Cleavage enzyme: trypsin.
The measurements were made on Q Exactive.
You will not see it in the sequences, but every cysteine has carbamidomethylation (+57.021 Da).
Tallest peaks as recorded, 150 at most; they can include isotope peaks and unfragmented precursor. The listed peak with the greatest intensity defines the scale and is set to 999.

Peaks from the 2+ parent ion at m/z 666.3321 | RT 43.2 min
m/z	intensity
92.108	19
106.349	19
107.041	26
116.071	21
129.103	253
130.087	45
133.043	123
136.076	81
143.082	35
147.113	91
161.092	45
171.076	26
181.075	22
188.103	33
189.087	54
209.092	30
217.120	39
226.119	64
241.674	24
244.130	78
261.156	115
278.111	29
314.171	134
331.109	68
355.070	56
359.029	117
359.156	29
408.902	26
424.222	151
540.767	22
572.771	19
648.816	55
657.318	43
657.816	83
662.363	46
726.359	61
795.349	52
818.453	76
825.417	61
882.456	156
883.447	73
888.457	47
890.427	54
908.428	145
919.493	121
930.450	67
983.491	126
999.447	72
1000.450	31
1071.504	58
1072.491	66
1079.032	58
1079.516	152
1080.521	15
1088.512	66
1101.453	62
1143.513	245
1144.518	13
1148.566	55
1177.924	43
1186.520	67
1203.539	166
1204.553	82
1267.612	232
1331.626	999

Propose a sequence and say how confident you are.
KDGTYETIYNK
Assignment confidence: fairly confident, 90%
Could also be: -

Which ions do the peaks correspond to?
y1-H2O 129.103, y1-NH3 130.087, immonium Y 136.076, y1 147.113, b2-H2O 226.119, b2 244.130, y2 261.156, y3 424.222, p-H2O++ 657.318, p-NH3++ 657.816, b7 795.349, b8-H2O 890.427, b8 908.428, y7 930.450, b9 1071.504, y9 1088.512, y10-NH3 1186.520, y10 1203.539